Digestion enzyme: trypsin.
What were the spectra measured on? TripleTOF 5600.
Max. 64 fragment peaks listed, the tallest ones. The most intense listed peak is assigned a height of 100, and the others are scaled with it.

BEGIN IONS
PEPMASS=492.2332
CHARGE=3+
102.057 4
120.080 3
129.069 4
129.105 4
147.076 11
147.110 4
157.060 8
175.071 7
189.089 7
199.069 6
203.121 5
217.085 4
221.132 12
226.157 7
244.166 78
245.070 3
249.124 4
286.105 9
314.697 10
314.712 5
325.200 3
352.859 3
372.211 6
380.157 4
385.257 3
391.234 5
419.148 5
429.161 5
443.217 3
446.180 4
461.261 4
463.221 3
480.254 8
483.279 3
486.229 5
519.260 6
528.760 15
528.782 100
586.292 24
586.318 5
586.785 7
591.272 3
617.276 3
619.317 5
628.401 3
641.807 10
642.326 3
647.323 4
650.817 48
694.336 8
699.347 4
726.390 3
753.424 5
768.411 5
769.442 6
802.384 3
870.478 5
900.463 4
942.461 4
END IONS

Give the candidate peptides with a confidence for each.
SSEDPTDDSRLPR
Confidence in the match: very strong, 99%

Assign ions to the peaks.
{"102.057": "immonium E", "147.076": "a2", "157.060": "b2-H2O", "175.071": "b2", "189.089": "internal-SE-CO", "217.085": "internal-SE", "286.105": "b3-H2O", "314.697": "y5(2+)", "372.211": "y6(2+)", "385.257": "y3", "419.148": "b4", "463.221": "y12(3+)", "480.254": "y8(2+)", "486.229": "p-H2O(3+)", "528.782": "y9(2+)", "586.292": "y10(2+)", "628.401": "y5", "641.807": "y11-H2O(2+)", "650.817": "y11(2+)", "694.336": "y12(2+)", "726.390": "y6-NH3", "942.461": "y8-NH3"}